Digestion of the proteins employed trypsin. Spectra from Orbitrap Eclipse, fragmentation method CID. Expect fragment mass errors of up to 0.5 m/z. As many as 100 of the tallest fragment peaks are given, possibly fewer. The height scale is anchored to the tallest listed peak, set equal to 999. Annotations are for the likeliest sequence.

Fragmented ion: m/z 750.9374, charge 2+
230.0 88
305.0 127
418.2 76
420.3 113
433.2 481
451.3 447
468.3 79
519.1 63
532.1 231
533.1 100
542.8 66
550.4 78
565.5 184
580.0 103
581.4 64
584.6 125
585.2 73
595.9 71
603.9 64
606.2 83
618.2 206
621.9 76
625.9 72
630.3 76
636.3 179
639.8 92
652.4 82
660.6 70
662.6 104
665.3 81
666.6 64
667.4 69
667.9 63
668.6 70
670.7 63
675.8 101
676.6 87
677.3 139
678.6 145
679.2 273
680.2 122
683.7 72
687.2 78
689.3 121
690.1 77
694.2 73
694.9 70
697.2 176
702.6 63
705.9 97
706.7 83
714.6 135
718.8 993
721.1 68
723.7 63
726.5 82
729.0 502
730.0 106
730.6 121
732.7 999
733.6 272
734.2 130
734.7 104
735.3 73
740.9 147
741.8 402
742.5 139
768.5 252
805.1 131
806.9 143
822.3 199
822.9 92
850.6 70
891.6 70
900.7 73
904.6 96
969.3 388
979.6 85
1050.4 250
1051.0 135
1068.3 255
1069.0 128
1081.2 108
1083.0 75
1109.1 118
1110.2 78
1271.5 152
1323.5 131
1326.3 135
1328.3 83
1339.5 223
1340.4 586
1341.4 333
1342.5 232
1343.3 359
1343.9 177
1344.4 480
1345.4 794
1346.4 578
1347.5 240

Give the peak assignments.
{"433.2": "b1 or y1-H2O", "451.3": "y1", "741.8": "parent-H2O++", "969.3": "y5", "679.2": "b3", "1068.3": "y6", "1050.4": "b6", "532.1": "b2", "822.3": "y4", "680.2": "b3 isotope", "580.0": "y2", "533.1": "b2 isotope", "694.2": "y3"}

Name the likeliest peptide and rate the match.
(tmtpro)-QVFQNEK(tmtpro)
Estimated confidence: 98%
Also possible: -

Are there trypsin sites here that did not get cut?
No missed sites.

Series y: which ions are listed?
y1, y2, y3, y4, y5 and y6.

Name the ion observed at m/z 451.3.
Identity of m/z 451.3: y1 - the last residue (K), charge 1+.

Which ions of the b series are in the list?
b2, b3 and b6.